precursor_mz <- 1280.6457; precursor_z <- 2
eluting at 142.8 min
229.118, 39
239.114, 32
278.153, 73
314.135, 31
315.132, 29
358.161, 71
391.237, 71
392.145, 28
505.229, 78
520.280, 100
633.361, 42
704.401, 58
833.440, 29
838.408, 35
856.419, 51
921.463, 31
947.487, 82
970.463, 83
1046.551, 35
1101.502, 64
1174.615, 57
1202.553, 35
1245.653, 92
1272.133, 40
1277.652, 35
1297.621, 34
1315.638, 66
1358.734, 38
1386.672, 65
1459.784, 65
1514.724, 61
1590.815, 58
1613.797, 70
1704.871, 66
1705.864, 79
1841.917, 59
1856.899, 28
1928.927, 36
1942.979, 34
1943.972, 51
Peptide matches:
#1 LDEFITHNMTLAQVNEAIELMK, 99%
Modified residues: none | Mass error: +2.2 ppm | Matched intensity: 95% | Bonds covered: 19 of 21 | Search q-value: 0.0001 | Protein match: Alcohol dehydrogenase 1 (LOC115566466, A0A671WN04) | Taxon: Sparus aurata | Precursor neutral mass: 2559.277 Da
Annotated peaks: [(229.118, "b(2)"), (239.114, "internal-TH"), (278.153, "y(2)"), (315.132, "internal-NEA"), (358.161, "b(3)"), (391.237, "y(3)"), (392.145, "internal-DEF"), (505.229, "b(4)"), (520.280, "y(4)"), (633.361, "y(5)"), (704.401, "y(6)"), (833.440, "y(7)"), (838.408, "b(7)-H2O"), (856.419, "b(7)"), (921.463, "y(16)^2"), (947.487, "y(8)"), (970.463, "b(8)"), (1046.551, "y(9)"), (1101.502, "b(9)"), (1174.615, "y(10)"), (1202.553, "b(10)"), (1245.653, "y(11)"), (1272.133, "p-NH3^2"), (1297.621, "b(11)-H2O"), (1315.638, "b(11)"), (1358.734, "y(12)"), (1386.672, "b(12)"), (1459.784, "y(13)"), (1514.724, "b(13)"), (1590.815, "y(14)"), (1613.797, "b(14)"), (1704.871, "y(15)"), (1705.864, "y(15) iso1"), (1841.917, "y(16)"), (1856.899, "b(16)"), (1942.979, "y(17)"), (1943.972, "y(17) iso1")]

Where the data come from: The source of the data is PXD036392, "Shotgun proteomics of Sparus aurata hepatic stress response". Species of origin: Sparus aurata. The sample: material: liver; trial: net handling; time: 45 days. Proteolytic enzyme: trypsin. Which instrument? Q Exactive.